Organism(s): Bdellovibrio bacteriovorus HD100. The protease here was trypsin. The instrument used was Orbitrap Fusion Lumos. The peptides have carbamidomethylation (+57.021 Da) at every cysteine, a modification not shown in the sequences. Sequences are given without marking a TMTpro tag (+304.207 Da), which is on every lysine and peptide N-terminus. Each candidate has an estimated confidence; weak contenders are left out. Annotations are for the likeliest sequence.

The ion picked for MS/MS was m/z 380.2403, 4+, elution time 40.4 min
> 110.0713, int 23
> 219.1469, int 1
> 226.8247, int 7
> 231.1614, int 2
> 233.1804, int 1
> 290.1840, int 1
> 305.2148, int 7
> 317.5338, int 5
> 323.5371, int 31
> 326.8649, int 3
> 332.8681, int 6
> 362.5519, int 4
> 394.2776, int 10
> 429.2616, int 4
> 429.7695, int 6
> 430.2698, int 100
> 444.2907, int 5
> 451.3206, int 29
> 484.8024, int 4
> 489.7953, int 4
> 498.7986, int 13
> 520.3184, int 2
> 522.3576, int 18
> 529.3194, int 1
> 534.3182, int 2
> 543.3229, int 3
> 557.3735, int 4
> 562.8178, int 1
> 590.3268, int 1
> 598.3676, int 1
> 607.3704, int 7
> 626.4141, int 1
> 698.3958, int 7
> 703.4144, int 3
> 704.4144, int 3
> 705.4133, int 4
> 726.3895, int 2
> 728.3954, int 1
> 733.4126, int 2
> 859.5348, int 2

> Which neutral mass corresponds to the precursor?
1516.932 Da, obtained as 4 × (m/z − 1.00728).

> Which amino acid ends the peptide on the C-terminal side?
Lysine, i.e. K.

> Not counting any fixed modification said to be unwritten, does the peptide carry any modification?
No, none.

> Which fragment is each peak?
m/z 451.32: y1
m/z 522.36: y2
m/z 529.32: y7++
m/z 231.16: b1++
m/z 859.53: b5
m/z 430.27: b5++
m/z 498.80: b6++
m/z 332.87: b6+++
m/z 534.32: b7++
m/z 520.32: y7-H2O++
m/z 557.37: b2-NH3
m/z 489.80: b6-H2O++
m/z 110.07: imm(H)
m/z 305.21: intact tag

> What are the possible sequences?
- RLLGDHAK | probable, 95%

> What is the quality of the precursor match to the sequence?
That is an error of -0.9 ppm, since the calculated m/z is 380.2406.

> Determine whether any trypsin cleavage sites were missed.
1 missed: after R1.